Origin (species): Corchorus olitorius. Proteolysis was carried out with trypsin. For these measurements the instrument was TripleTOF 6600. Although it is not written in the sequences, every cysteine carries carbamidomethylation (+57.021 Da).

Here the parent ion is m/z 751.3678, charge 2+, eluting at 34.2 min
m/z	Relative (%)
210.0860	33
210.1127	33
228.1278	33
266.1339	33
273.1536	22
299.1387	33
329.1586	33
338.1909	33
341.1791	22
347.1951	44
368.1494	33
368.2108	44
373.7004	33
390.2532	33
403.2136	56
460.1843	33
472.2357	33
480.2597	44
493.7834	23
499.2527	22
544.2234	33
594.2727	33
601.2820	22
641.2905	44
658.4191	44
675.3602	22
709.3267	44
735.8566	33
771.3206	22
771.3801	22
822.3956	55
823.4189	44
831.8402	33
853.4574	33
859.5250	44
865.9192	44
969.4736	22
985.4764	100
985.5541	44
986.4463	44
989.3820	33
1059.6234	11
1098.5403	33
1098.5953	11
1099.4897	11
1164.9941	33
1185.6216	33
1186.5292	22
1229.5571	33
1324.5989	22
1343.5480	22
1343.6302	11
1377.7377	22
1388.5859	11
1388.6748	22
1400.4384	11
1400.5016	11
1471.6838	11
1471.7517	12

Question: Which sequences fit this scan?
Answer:
1) GTSASIYLDNAAYR [0.99]

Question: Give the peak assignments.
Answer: {"299.14": "b4-18", "338.19": "y2", "480.26": "y4", "499.25": "b6-18", "709.33": "y6", "822.40": "y7", "985.48": "y8", "1098.54": "y9", "1185.62": "y10", "1343.63": "y12"}

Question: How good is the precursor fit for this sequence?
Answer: Calculated m/z: 751.3677; error: +0.1 ppm.